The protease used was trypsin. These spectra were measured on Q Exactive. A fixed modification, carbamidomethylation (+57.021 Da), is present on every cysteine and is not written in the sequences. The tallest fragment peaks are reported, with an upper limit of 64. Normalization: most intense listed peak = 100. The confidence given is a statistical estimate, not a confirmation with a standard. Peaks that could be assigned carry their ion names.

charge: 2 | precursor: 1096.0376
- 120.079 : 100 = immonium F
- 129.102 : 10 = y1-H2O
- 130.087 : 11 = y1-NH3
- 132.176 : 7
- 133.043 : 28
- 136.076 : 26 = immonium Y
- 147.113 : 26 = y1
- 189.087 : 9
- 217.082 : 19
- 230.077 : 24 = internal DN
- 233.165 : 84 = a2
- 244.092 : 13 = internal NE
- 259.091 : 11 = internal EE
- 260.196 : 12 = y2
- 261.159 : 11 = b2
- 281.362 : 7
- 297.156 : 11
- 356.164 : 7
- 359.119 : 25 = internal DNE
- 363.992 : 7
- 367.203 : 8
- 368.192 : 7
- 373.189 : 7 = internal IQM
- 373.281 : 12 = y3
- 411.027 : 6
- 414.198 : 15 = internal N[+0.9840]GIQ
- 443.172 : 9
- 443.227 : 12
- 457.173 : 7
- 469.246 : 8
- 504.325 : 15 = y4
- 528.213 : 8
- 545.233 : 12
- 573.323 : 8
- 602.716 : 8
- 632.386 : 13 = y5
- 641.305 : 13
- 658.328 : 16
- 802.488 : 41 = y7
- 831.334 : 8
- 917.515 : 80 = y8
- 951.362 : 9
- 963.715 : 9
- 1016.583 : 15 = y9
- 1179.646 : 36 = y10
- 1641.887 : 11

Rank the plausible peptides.
FIDNEETYYVN[+0.9840]GIQMLLK (99%)

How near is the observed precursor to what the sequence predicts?
The calculated m/z is 1096.0350, so the error is +2.4 ppm.

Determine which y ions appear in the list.
y1, y2, y3, y4, y5, y7, y8, y9 and y10.

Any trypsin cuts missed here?
None were missed.

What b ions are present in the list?
b2.